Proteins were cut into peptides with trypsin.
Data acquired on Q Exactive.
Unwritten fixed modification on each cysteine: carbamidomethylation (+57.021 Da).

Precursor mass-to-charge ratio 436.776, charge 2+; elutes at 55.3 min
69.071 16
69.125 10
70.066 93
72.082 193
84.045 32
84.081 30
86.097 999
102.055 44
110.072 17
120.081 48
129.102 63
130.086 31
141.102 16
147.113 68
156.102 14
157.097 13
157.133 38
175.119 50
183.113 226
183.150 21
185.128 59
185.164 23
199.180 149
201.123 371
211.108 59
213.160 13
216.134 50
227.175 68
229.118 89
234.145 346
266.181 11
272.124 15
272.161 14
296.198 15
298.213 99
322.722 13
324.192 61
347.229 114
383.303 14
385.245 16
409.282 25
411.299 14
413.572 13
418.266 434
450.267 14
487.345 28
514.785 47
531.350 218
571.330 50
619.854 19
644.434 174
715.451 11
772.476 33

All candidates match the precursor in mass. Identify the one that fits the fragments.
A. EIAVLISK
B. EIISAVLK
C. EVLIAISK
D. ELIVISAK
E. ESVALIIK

Answer: C
Tally of matched b and y ions: 3 for A, 1 for B, 9 for C, 2 for D and 1 for E.

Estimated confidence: 99%
Assigned peaks: y1+ 147.113, y2+ 234.145, y3+ 347.229, y4+ 418.266, y5+ 531.350, y5++ 266.181, y6+ 644.434, y6++ 322.722, b2+ 229.118, y1-H2O+ 129.102, y1-NH3+ 130.086, y2-H2O+ 216.134, b2-H2O+ 211.108, b3-H2O+ 324.192, a1+ 102.055, a2+ 201.123, IA-CO internal 157.133, IA internal 185.128, VL-CO internal 185.164, LI-CO internal 199.180, VL internal 213.160, LI internal 227.175, AIS internal 272.161, LIA internal 298.213, IAIS internal 385.245, LIAI internal 411.299, V immonium 72.082, E-H2O immonium 84.045, K-NH3 immonium 84.081, L/I immonium 86.097